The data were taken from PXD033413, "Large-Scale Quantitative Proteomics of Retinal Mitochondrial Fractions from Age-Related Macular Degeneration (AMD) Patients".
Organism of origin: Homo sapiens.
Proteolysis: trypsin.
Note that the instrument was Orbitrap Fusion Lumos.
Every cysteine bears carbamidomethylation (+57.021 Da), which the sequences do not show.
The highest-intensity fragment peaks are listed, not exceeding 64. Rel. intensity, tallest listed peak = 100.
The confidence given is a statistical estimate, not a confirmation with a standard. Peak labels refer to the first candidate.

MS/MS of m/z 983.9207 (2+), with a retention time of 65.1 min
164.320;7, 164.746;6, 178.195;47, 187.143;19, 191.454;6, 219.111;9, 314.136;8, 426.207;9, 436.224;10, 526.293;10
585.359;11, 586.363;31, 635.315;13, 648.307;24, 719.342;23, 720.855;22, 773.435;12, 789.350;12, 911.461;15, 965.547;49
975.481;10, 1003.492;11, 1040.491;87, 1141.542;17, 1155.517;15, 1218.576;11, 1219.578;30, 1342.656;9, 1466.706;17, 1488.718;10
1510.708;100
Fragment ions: 436.224 y3+ +NFR; 648.307 y5+ +PD; 719.342 y6+ +A; 1040.491 y9+ +PSH; 1155.517 y10+ +D
Suggested sequence: YMTETWDPSHAPDNFR (0.90)
Chemical formula: C87H119N23O28S; Mass error: -2.4 ppm; Intensity explained: 24%; Bonds covered: 5 of 15; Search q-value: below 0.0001; Protein: Solute carrier family 12 member 4 (SLC12A4, Q9UP95); Position in protein: 989-1004; Observed mass: 1965.827 Da; Order not shown by the fragments: Y1-W6, P8-H10, P12-D13, N14-R16